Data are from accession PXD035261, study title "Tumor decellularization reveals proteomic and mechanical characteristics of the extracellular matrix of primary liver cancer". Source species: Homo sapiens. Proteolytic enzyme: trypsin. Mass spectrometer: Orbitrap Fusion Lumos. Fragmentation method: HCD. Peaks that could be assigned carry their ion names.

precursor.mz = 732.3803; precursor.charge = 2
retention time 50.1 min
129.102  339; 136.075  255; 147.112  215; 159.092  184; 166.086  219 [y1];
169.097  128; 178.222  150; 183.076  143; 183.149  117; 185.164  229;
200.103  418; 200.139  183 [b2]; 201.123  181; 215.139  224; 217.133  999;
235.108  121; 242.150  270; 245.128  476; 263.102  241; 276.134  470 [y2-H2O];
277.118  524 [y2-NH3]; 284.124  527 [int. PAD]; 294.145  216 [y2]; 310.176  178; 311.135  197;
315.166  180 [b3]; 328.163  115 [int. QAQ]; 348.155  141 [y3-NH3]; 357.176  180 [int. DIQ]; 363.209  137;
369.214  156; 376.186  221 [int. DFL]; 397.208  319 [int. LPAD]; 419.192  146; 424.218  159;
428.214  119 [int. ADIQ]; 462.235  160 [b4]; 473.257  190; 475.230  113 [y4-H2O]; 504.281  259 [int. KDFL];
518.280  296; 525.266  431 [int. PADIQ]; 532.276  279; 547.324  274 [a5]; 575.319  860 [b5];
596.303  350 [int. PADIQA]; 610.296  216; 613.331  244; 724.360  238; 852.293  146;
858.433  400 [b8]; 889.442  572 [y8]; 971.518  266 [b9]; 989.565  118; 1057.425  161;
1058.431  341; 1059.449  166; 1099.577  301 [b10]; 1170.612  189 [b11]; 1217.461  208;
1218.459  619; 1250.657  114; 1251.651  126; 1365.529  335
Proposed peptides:
1. AKDFLPADIQAQF (99%)
Modified residues: none | Elemental formula: C68H102N16O20 | Calculated monoisotopic mass: 1462.7456 Da | Bond coverage: 9 of 12 | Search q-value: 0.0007 | Species: Homo sapiens | Neutral mass: 1462.746 Da | Residues whose order the peaks leave open: A1-K2, P6-D8